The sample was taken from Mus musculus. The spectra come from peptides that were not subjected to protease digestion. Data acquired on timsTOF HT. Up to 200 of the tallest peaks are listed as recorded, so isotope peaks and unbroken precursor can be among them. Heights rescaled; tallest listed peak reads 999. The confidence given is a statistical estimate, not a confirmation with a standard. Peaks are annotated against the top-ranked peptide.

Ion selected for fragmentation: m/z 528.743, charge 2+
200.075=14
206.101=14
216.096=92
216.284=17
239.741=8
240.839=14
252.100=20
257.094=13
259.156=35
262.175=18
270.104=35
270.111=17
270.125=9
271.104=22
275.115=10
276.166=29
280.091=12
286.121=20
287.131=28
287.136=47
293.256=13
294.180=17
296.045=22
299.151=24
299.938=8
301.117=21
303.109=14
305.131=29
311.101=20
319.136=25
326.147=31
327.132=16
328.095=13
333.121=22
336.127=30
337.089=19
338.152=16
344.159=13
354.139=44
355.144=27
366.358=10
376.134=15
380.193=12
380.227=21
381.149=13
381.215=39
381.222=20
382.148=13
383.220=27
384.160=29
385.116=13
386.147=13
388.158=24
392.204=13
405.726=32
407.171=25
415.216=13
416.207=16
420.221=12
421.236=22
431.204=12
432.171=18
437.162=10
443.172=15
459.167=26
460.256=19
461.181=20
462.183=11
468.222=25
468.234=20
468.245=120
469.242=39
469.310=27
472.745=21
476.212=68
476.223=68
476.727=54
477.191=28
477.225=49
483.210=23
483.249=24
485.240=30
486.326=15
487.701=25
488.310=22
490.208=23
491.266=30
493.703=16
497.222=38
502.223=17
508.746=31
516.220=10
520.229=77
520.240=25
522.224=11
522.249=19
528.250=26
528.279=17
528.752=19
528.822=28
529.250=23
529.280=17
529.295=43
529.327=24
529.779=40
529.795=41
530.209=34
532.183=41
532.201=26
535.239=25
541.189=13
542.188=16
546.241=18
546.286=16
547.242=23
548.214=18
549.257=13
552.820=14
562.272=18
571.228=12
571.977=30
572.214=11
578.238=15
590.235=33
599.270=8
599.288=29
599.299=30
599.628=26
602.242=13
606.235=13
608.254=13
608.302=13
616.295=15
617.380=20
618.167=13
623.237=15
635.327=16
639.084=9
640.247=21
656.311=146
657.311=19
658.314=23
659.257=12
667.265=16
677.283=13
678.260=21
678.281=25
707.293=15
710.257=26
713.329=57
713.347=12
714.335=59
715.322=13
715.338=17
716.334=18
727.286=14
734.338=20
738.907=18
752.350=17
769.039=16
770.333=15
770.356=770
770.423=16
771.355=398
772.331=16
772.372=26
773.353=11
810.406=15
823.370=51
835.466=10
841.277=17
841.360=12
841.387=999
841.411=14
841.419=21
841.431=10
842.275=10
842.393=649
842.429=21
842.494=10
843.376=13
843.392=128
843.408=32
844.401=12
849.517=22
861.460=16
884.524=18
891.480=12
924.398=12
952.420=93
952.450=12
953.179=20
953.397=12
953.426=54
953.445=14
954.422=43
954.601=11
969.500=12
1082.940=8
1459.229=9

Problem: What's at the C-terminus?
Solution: Lysine, symbol K.

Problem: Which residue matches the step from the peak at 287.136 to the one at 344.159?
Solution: The separation is 57.023, consistent with glycine (G) at residue mass 57.021.

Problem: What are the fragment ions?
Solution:
294.180: y2
381.215: y3
468.245: y4
599.288: y5
656.311: y6
713.329: y7
770.356: y8
841.387: y9
216.096: b2
287.136: b3
344.159: b4
752.350: y8-H2O
823.370: y9-H2O
952.420: y10-NH3
476.223: y10-H2O^2
270.111: b3-NH3
326.147: b4-H2O
327.132: b4-NH3
571.228: b7-H2O
572.214: b7-NH3
659.257: b8-NH3
520.229: parent-NH3^2
333.121: internal GGMS
476.727: y10-H2O^2 iso1
477.225: y10-H2O^2 iso2
657.311: y6 iso1
771.355: y8 iso1

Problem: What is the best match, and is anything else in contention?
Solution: SQAGGGMSSFK (99%)

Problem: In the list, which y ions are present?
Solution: y2, y3, y4, y5, y6, y7, y8 and y9.

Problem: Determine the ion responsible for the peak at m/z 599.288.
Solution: At m/z 599.288: y5, corresponding to the last 5 residues (MSSFK), charge 1+.

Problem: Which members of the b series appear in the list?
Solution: b2, b3 and b4.

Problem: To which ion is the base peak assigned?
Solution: The peak at m/z 841.387 is the ion y9, which here means the last 9 residues (AGGGMSSFK), charge 1+.